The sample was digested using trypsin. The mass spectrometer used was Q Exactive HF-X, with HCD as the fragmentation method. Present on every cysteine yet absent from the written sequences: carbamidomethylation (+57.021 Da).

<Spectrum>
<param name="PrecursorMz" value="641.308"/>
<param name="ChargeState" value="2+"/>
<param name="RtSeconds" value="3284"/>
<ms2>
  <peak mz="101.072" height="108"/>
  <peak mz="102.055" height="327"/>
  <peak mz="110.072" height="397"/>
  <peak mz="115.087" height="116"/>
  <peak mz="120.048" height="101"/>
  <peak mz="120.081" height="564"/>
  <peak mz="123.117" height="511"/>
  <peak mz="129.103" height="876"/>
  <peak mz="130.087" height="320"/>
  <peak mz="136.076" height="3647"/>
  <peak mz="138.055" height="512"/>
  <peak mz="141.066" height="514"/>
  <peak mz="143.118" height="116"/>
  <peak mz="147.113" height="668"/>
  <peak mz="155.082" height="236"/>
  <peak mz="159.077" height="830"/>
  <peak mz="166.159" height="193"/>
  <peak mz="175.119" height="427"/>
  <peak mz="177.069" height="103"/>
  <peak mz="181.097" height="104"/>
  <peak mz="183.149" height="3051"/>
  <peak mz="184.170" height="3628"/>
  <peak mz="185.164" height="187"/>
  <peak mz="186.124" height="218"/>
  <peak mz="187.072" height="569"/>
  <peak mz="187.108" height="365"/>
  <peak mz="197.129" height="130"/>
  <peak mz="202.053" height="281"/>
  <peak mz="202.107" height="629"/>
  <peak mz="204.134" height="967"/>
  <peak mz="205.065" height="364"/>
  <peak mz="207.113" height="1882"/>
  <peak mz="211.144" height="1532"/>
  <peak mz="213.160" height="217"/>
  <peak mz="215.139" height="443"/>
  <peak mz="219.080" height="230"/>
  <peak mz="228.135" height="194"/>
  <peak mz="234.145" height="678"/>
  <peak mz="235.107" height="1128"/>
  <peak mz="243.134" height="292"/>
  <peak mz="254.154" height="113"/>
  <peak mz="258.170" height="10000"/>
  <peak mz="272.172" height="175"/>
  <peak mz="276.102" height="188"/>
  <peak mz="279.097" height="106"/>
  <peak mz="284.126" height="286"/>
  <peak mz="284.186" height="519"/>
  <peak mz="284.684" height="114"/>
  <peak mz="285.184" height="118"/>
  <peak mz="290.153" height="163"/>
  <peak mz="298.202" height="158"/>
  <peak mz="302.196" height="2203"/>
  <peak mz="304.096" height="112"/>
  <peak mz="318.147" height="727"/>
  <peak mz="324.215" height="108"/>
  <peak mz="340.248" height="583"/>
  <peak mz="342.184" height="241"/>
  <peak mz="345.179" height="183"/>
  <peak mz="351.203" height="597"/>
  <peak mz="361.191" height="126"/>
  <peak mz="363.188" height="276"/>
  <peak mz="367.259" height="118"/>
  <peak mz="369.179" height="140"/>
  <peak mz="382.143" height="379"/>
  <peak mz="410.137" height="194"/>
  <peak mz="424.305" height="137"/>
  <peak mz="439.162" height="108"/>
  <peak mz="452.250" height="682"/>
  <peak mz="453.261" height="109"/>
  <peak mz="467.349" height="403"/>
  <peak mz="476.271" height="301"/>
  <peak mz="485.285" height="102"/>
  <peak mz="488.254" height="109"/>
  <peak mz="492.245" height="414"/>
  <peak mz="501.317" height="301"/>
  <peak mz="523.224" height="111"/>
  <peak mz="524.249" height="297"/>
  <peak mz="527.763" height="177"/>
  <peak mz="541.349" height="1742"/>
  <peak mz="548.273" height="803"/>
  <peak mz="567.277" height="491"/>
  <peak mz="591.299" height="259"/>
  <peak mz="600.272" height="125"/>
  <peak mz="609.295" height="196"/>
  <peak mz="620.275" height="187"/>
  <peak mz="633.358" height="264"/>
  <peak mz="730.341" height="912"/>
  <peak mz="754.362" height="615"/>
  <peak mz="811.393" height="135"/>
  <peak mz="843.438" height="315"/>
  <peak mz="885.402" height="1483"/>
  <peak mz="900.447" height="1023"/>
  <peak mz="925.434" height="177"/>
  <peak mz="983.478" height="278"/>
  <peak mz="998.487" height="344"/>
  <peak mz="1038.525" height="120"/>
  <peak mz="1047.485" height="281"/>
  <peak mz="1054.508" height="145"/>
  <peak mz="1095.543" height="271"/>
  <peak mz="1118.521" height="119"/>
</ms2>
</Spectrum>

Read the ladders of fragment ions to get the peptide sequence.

The 2+ precursor at m/z 641.308 corresponds to a neutral mass of 1280.601 Da.

Reading the y ions from the C-terminus, with water plus a proton (19.018) as the start:
y1 147.113: +128.095 = K
y2 234.145: +87.032 = S
y3 363.188: +129.043 = E
y4 476.271: +113.083 = L/I
y5 591.299: +115.028 = D
y6 754.362: +163.063 = Y
y7 885.402: +131.040 = M
y8 998.487: +113.085 = L/I
y9 1095.543: +97.056 = P
From: last y ion; to: whole peptide (MH+); difference: 186.07 = a mass that would fit W, or A + D, or E + G

b series, read from the N-terminus, starting from a proton (1.007):
b ion 187.072: +186.065 = a mass that would fit W, or A + D, or E + G
b ion 284.126: +97.054 = P

From these steps alone: [186.065]PLMYDLESK. L stands for leucine or isoleucine, which have the same mass.

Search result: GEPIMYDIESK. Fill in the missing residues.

The gap of 186.065 is GE, calculated 186.064.
The peptide's calculated mass is 1280.596 Da.

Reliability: 0.99
Annotation: 102.055 [immonium E] | 129.103 [y1-H2O] | 130.087 [y1-NH3] | 136.076 [immonium Y] | 147.113 [y1] | 159.077 [a2] | 187.072 [b2] | 234.145 [y2] | 284.126 [b3] | 345.179 [y3-H2O] | 363.188 [y3] | 476.271 [y4] | 548.273 [y9^2] | 591.299 [y5] | 754.362 [y6] | 885.402 [y7] | 998.487 [y8] | 1095.543 [y9]
Another precursor seems to contribute: YAM[Oxidation]GLYDTFGK [z=2] - 204.134 [y2] | 235.107 [b2] | 351.203 [y3] | 382.143 [b3] | 439.162 [b4] | 452.250 [y4] | 567.277 [y5] | 730.341 [y6] | 900.447 [y8] | 1047.485 [y9] | 1118.521 [y10]